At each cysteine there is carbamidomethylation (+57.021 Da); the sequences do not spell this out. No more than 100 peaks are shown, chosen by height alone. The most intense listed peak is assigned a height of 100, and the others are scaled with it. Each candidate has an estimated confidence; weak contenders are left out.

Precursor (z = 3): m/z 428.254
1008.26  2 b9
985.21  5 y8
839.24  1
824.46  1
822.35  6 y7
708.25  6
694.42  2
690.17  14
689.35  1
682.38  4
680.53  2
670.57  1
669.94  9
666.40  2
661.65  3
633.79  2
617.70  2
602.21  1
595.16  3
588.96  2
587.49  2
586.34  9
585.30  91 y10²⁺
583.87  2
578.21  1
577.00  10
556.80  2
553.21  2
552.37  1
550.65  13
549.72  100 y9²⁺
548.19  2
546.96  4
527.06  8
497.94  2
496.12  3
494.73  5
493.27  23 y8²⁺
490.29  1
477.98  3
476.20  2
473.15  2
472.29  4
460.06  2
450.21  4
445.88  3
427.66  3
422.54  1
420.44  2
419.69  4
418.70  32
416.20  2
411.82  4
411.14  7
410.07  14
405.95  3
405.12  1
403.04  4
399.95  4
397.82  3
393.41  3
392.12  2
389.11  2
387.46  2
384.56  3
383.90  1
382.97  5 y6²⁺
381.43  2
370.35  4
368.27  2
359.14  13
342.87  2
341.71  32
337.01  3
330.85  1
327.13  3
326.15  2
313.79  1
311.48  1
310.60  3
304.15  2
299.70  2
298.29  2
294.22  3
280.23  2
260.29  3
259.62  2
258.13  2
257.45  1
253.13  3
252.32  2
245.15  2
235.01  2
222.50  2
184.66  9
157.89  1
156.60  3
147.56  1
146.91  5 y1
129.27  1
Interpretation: IALYGVDYLKK
Reliability: 99%
Elemental formula: C62H99N13O16
Share of listed intensity explained: 40%
Bond coverage: 7 of 10
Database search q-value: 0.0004
Species: Trichococcus patagoniensis
Measured neutral mass: 1281.740 Da

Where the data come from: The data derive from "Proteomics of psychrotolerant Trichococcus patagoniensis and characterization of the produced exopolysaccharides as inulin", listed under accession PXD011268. The sample was sourced from Trichococcus patagoniensis. Sample conditions: strain: DSM 18806T; material: cells; treatment: growth at 30 °C; extract: French press lysate, in-gel tryptic digest; fraction: gel slice b. Protein cleavage by trypsin. Fragmentation was carried out by CID, with LTQ Orbitrap as the instrument. Fragment tolerance: 0.5 m/z.